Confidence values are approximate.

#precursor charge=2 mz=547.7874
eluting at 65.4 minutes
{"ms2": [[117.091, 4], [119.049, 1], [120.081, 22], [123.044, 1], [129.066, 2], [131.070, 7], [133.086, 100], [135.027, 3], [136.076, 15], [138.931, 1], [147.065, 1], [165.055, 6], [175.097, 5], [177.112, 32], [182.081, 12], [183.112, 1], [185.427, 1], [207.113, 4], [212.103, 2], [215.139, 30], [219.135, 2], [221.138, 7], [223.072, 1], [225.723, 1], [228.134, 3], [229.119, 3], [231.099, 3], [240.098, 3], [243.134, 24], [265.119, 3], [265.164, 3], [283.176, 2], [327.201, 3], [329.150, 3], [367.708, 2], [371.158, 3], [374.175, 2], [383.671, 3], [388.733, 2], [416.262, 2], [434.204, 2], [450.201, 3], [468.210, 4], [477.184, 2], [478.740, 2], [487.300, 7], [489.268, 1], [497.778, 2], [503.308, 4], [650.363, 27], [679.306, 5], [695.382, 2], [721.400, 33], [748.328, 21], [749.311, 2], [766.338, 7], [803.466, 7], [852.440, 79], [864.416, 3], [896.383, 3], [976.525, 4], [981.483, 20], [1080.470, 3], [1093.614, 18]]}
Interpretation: IEMAYARQI
Conf.: 0.99
Also possible: nothing close
PTMs: none
Calculated mass: 1093.5590 Da
Matched intensity: 42%
Backbone bonds with an ion: 6 of 8
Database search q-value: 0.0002
Source protein: Nuclear pore complex protein Nup93 (NUP93, Q8N1F7)
Location: 181-189
Measured neutral mass: 1093.560 Da
Residues the ladder does not order: R7-I9
Peak annotations:
* 852.440 = y7
* 721.400 = y6
* 215.139 = a2
* 650.363 = y5
* 243.134 = b2
* 981.483 = y8
* 136.076 = immonium Y
* 487.300 = y4
* 679.306 = b6
* 374.175 = b3
* 416.262 = y3

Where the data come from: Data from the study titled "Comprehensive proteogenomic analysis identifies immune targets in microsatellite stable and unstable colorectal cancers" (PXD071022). Organism: Homo sapiens. Digestion: none; peptides measured without protease treatment. Source instrument: Orbitrap Ascend.